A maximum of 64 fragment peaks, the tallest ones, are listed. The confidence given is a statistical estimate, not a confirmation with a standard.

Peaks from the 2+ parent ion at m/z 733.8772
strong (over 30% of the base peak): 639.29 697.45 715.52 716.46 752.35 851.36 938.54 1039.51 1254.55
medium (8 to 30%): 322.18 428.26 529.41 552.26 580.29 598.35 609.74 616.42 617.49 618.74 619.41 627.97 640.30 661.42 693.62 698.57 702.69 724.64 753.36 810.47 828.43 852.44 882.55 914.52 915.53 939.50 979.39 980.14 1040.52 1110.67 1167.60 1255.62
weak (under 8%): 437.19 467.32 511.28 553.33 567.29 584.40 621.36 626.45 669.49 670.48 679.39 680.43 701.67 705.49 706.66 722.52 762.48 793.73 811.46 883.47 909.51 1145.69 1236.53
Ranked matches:
1) VISGATSVLSDDFR	0.99
Mods: none
Monoisotopic mass: 1465.7413 Da
Mass error: -1.0 ppm
Cleavages seen: 11 of 13
Precursor neutral mass: 1465.740 Da
Peaks accounted for:
y6: 752.35
y5: 639.29
b8: 715.52
y8: 938.54
y12: 1254.55
y7: 851.36
y9: 1039.51
b8-H2O: 697.45
b8 13C: 716.46
y6 13C: 753.36
y12^2+: 627.97
y5 13C: 640.30
b9: 828.43
y12 13C: 1255.62
y4: 552.26
y8 13C: 939.50
y2: 322.18
y9 13C: 1040.52
b9-H2O: 810.47
y7 13C: 852.44
b7-H2O: 598.35
b8-H2O 13C: 698.57
b6: 529.41
y10: 1110.67
y11: 1167.60
b5: 428.26
b10: 915.53
b7: 616.42
b6-H2O: 511.28
y4 13C: 553.33
y3: 437.19
y5-H2O: 621.36
b12: 1145.69
y12-H2O: 1236.53
y11^2+: 584.40

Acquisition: Proteins were cut into peptides with trypsin. The measurements used LTQ Orbitrap Velos as the mass spectrometer and CID for fragmentation. Fragments were measured at unit resolution, so match them within 0.5 m/z.